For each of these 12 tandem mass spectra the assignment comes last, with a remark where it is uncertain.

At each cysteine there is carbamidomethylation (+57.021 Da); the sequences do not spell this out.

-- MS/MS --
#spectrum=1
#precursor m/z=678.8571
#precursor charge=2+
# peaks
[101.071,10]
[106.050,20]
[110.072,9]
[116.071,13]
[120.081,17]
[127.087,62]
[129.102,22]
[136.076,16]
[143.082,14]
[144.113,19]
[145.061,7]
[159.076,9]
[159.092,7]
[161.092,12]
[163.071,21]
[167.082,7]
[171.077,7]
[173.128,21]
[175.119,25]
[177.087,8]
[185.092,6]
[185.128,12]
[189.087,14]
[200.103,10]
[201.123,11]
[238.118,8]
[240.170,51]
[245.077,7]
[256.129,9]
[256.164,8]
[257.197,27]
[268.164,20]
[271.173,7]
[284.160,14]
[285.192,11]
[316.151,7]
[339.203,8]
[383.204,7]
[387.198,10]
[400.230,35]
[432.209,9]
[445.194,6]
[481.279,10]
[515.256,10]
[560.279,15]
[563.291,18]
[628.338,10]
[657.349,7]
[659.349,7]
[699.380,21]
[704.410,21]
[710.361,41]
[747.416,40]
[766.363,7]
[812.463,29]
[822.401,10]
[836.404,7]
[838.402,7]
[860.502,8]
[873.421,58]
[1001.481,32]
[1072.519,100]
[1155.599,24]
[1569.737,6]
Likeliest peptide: K[Carbamyl]IAQYFYPQR (confidence 75%)
Interpreted peaks:
175.12 y1
400.23 y3
563.29 y4
710.36 y5
873.42 y6
1001.48 y7
1072.52 y8
285.19 b2
383.20 y3-NH3
268.16 b2-NH3
339.20 b3-NH3
144.11 a1
257.20 a2
101.07 imm. Q
120.08 imm. F
136.08 imm. Y

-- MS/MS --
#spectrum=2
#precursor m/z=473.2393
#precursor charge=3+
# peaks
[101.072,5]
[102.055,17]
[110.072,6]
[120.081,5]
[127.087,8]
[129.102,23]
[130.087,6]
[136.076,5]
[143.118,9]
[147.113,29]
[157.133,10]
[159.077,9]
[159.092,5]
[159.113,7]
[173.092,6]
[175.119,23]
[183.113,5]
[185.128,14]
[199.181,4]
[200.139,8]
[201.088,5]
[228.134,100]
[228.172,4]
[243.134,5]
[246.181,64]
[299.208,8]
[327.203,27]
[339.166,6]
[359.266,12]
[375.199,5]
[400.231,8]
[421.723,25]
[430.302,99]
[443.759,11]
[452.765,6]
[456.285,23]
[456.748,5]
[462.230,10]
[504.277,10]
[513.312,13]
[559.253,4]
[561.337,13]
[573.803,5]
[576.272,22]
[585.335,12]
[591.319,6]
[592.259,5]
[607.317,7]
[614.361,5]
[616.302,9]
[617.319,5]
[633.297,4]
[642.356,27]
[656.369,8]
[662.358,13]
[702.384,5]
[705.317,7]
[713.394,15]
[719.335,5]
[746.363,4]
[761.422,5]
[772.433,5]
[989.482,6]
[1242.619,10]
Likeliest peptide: no peptide assigned

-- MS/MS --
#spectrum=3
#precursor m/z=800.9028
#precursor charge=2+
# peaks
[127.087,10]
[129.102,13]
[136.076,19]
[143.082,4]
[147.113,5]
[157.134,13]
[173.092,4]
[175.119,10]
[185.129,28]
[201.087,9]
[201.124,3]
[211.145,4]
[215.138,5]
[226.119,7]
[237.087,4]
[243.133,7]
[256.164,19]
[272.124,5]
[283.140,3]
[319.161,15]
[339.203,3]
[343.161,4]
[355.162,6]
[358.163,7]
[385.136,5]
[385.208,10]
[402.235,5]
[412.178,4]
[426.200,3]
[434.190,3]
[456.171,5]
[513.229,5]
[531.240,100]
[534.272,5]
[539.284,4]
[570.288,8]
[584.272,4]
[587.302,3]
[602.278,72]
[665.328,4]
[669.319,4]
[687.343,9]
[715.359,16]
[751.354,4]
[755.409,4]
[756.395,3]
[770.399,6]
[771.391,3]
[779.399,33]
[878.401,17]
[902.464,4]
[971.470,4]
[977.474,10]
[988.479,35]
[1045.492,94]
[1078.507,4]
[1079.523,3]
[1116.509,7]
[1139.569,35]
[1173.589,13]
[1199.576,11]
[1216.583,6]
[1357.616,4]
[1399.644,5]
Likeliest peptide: LAAEK[Carbamyl]GWSIAPDGDK (confidence 90%)
Molecular formula: C70H109N19O24; Backbone bonds with an ion: 11 of 14; Source protein: Carbamate kinase (arcC, P13982)
Interpreted peaks:
147.11 y1
319.16 y3
434.19 y4
531.24 y5
602.28 y6
715.36 y7
988.48 y9
1045.49 y10
1216.58 y11
185.13 b2
256.16 b3
385.21 b4
129.10 y1-H2O
513.23 y5-H2O
584.27 y6-H2O
1199.58 y11-NH3
1399.64 y13-NH3
539.28 b5-NH3
157.13 a2
143.08 AA internal
173.09 AE-CO internal
201.09 AE internal
201.12 SI internal
272.12 AAE internal
385.14 PDGD internal

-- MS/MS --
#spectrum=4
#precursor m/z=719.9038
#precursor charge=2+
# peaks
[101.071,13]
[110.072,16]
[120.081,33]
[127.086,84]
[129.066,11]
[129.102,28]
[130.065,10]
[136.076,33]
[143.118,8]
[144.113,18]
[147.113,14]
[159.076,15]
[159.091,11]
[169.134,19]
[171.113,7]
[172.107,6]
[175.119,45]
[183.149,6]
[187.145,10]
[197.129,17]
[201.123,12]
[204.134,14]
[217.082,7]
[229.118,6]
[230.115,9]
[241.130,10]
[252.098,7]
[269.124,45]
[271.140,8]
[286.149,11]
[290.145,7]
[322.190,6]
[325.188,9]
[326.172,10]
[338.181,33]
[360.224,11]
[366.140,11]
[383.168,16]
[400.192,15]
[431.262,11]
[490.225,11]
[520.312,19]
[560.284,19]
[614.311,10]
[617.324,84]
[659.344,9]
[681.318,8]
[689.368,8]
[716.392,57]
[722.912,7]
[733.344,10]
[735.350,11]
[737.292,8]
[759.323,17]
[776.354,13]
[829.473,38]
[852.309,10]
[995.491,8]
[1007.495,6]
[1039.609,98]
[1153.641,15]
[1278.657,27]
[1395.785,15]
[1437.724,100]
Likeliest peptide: K[Carbamyl]NNPLLVGEAGVGK (confidence 90%)
Molecular formula: C62H107N19O20; Backbone bonds with an ion: 9 of 13
Interpreted peaks:
147.11 y1
204.13 y2
360.22 y4
431.26 y5
617.32 y7
716.39 y8
829.47 y9
1039.61 y11
520.31 y11++
1153.64 y12
286.15 b2
400.19 b3
129.10 y1-H2O
269.12 b2-NH3
383.17 b3-NH3
560.28 b11-NH3++
144.11 a1
325.19 NPL internal

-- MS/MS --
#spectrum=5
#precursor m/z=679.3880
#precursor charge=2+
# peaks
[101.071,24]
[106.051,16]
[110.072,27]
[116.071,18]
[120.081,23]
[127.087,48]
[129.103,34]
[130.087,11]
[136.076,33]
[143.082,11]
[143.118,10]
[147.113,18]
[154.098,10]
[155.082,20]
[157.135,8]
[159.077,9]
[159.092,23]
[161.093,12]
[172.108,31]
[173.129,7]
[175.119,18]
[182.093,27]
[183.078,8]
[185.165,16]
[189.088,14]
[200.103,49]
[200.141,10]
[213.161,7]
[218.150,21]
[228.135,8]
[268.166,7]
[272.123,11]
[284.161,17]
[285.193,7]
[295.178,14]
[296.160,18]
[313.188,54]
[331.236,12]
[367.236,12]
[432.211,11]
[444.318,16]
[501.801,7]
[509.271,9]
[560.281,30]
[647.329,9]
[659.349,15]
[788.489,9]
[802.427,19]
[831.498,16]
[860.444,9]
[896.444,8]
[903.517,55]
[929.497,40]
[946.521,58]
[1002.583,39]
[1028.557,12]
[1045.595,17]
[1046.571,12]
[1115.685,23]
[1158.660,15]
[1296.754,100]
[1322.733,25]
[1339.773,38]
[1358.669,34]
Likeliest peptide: QALVDSEK[Carbamyl]LLAK (confidence 90%)
Molecular formula: C59H104N16O20; Backbone bonds with an ion: 8 of 11; Source protein: Transcriptional regulatory protein AlgP (algP, P15276)
Interpreted peaks:
147.11 y1
218.15 y2
331.24 y3
444.32 y4
831.50 y7
946.52 y8
1045.60 y9
200.10 b2
313.19 b3
129.10 y1-H2O
130.09 y1-NH3
200.14 y2-H2O
929.50 y8-NH3
1028.56 y9-NH3
182.09 b2-H2O
183.08 b2-NH3
295.18 b3-H2O
296.16 b3-NH3
509.27 b5-H2O
896.44 b8-H2O
101.07 a1
172.11 a2
285.19 a3

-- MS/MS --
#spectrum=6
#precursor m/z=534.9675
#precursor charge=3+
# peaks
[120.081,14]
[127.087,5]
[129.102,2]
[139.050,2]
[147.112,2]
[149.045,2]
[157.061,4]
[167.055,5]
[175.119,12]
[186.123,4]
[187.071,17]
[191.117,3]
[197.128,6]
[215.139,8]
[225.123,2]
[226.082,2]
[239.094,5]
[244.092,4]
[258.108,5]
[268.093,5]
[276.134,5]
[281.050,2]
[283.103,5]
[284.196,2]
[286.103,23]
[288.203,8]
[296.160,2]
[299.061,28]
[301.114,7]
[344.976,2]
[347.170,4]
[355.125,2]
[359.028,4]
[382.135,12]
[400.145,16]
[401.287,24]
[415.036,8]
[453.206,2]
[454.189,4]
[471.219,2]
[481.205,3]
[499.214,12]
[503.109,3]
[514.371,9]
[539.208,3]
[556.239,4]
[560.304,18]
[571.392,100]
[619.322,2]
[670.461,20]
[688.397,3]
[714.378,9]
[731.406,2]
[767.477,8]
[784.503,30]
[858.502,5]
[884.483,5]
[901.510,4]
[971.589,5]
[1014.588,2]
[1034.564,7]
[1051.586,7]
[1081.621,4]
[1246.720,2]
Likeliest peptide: ELAFQLGLK[Carbamyl]GDQIK (confidence 30%)
Interpreted peaks:
147.11 y1
560.30 y5
731.41 y6
901.51 y8
1014.59 y9
129.10 y1-H2O
714.38 y6-NH3
884.48 y8-NH3
225.12 b2-H2O
296.16 b3-H2O
215.14 a2
120.08 imm. F

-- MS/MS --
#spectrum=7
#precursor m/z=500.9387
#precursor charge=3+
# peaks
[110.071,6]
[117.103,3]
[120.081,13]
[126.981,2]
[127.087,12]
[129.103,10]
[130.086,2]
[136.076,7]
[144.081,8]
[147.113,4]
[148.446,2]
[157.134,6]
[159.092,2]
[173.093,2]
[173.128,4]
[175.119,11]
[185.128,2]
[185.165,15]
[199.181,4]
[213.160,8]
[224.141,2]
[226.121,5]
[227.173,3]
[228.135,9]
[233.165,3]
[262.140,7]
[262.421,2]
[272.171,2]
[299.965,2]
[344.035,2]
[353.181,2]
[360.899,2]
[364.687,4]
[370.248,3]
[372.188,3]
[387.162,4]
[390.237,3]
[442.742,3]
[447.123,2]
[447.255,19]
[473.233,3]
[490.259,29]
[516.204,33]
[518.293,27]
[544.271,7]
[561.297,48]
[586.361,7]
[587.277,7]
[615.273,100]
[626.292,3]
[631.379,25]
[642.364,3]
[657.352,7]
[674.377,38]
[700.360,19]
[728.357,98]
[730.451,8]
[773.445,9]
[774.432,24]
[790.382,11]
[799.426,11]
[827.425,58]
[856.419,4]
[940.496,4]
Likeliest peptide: RDDEVIVIAGK[Carbamyl]DK (confidence 90%)
Molecular formula: C63H109N19O23; Backbone bonds with an ion: 9 of 12; Source protein: Large ribosomal subunit protein uL24 (rplX, Q9HWE6)
Interpreted peaks:
147.11 y1
262.14 y2
490.26 y4
561.30 y5
674.38 y6
773.45 y7
387.16 b3
516.20 b4
615.27 b5
728.36 b6
827.43 b7
129.10 y1-H2O
130.09 y1-NH3
473.23 y4-NH3
544.27 y5-NH3
657.35 y6-NH3
587.28 a5
700.36 a6
799.43 a7
157.13 IA-CO internal
185.13 IA internal
185.17 VI-CO internal
213.16 VI internal

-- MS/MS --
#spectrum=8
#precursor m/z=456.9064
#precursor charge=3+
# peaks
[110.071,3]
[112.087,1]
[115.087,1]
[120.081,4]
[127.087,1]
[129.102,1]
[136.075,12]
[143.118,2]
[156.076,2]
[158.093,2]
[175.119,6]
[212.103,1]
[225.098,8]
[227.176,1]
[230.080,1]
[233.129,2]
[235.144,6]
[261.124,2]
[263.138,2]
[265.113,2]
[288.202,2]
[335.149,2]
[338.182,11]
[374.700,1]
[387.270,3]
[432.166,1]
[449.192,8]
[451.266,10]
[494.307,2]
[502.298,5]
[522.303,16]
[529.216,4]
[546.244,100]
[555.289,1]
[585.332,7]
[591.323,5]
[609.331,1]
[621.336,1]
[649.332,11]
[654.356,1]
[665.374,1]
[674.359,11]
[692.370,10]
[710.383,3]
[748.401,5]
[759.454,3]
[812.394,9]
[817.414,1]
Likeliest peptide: SHLLASTIPNCR (confidence 99%)
Molecular formula: C57H97N19O18S; Backbone bonds with an ion: 10 of 11; Source protein: Pyruvate dehydrogenase E1 component (aceE, Q59637)
Interpreted peaks:
175.12 y1
335.15 y2
449.19 y3
546.24 y4
225.10 b2
338.18 b3
451.27 b4
522.30 b5
609.33 b6
710.38 b7
158.09 y1-NH3
432.17 y3-NH3
529.22 y4-NH3
265.11 y4-NH3++
591.32 b6-H2O
692.37 b7-H2O
494.31 a5
212.10 PN internal
227.18 LL internal
110.07 imm. H
112.09 imm. R-NH3

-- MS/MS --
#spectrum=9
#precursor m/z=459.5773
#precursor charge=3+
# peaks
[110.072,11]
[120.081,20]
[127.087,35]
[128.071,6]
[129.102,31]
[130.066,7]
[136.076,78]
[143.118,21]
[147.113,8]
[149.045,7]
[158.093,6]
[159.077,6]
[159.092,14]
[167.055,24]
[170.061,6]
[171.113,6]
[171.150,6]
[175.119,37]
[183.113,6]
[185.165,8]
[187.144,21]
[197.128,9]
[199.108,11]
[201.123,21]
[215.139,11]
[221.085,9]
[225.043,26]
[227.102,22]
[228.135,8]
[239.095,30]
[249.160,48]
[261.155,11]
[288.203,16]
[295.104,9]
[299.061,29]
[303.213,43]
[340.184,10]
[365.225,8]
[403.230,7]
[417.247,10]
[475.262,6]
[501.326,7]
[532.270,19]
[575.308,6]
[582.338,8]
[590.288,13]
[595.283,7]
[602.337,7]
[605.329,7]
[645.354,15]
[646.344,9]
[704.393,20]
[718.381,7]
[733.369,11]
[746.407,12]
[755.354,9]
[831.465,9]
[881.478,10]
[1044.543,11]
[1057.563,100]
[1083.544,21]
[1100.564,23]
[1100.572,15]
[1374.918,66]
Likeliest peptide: none found

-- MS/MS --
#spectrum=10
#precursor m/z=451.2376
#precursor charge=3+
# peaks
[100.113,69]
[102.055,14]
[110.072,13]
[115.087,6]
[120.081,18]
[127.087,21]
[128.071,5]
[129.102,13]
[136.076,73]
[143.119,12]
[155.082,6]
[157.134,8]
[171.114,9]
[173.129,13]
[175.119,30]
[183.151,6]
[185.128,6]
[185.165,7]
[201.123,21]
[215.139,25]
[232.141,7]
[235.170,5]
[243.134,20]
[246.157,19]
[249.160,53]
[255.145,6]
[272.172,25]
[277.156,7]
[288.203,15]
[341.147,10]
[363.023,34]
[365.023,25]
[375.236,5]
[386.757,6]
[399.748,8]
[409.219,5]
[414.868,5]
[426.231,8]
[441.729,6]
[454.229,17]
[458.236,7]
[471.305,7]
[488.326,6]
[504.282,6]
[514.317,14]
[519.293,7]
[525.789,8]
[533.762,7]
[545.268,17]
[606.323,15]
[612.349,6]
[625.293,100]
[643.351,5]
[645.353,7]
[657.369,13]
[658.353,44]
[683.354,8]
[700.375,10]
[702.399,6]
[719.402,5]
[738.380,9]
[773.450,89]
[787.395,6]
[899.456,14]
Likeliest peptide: LPENPTGEAK[Carbamyl]PR (confidence 40%)
Interpreted peaks:
175.12 y1
272.17 y2
514.32 y4
643.35 y5
700.38 y6
454.23 b4
255.15 y2-NH3
683.35 y6-NH3
183.15 a2
102.06 imm. E

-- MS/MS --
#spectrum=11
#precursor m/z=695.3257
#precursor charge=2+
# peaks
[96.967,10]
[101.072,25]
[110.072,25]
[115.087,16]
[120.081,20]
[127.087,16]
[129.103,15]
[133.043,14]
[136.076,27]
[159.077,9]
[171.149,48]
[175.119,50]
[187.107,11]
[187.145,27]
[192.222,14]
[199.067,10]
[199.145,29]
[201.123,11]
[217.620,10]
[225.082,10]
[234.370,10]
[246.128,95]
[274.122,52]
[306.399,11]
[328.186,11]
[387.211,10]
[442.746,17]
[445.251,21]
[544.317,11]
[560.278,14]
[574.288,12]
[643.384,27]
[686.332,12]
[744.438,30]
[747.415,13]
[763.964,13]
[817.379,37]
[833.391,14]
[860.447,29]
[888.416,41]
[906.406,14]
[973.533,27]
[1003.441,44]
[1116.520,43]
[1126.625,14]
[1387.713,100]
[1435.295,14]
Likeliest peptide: CLLDAN[Deamidated]GNDLAGR (confidence 55%); alternatively CLLDANGN[Deamidated]DLAGR (confidence 15%)
The doubt is over which residue is modified.
Interpreted peaks, assuming the first:
175.12 y1
817.38 y8
888.42 y9
1003.44 y10
1116.52 y11
274.12 b2
387.21 b3
133.04 a1
246.13 a2
686.33 p-H2O++

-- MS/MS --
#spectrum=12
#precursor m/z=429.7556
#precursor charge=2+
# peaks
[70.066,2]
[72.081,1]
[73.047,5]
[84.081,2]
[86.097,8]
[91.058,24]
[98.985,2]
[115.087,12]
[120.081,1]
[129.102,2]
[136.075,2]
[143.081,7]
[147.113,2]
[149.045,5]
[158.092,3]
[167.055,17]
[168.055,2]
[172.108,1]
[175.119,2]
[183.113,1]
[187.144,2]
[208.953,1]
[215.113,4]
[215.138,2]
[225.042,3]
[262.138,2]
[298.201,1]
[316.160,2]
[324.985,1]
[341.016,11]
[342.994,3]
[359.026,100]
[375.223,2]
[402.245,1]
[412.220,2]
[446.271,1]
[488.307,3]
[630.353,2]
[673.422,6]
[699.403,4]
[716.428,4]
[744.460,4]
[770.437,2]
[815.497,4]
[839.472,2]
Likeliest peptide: AAGK[Carbamyl]LLDK (confidence 75%)
Interpreted peaks:
147.11 y1
262.14 y2
375.22 y3
488.31 y4
716.43 y6
143.08 b2
129.10 y1-H2O
699.40 y6-NH3
770.44 y7-NH3
115.09 a2
172.11 a3
84.08 imm. K-NH3
86.10 imm. L/I

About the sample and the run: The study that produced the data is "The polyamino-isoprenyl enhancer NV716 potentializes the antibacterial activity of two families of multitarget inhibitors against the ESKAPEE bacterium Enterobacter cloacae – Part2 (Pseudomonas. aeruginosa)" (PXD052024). The material is from Pseudomonas aeruginosa BWHPSA046. Proteolysis: trypsin. Data acquired on Q Exactive Plus. Charge deconvolution was applied to those fragments whose charge was readable.